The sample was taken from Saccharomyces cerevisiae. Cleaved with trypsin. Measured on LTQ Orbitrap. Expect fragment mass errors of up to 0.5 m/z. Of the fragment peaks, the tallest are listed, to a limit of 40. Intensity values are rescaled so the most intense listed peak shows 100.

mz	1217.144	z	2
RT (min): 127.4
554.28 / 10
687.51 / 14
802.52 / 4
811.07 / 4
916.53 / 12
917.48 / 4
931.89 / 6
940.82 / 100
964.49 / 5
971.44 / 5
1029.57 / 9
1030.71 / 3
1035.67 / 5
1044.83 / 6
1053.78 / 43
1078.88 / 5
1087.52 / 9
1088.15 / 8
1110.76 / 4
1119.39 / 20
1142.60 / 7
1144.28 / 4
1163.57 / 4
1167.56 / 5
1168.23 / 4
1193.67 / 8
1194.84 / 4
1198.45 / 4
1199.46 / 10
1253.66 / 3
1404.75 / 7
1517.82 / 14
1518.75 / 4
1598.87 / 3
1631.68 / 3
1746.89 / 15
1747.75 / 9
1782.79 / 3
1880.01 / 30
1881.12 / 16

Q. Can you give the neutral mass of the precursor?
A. In daltons, 2432.273, from (m/z − 1.00728) × 2.

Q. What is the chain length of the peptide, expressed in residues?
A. The peptide has 21 residues.

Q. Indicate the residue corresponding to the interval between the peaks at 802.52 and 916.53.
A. That is a gap of 114.01, so it matches asparagine (N) (residue mass 114.04).

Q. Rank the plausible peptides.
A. VPMPEPPSSLQQLINDWQLIK
Match probability: 0.99

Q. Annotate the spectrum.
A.
b_5 554.28
y_5 687.51
y_6 802.52
y_7 916.53
y_7 isotope 917.48
y_16++ 940.82
y_8 1029.57
y_8 isotope 1030.71
b_10 1035.67
y_18++ 1053.78
y_19++ 1119.39
y_9 1142.60
b_11 1163.57
y_20++ 1167.56
y_10-NH3 1253.66
b_13 1404.75
b_14 1517.82
b_14 isotope 1518.75
y_13 1598.87
b_16 1746.89
b_16 isotope 1747.75
y_16 1880.01
y_16 isotope 1881.12

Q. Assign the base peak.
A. Ion y_16++ is the peak at m/z 940.82: the last 16 residues (PPSSLQQLINDWQLIK), charge 2+.

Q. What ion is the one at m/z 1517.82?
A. The signal at m/z 1517.82 corresponds to b_14, namely the first 14 residues (VPMPEPPSSLQQLI), charge 1+.

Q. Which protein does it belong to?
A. Uncharacterized protein YML079W (YML079W, Q03629), residues 21 to 41.

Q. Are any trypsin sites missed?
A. None present.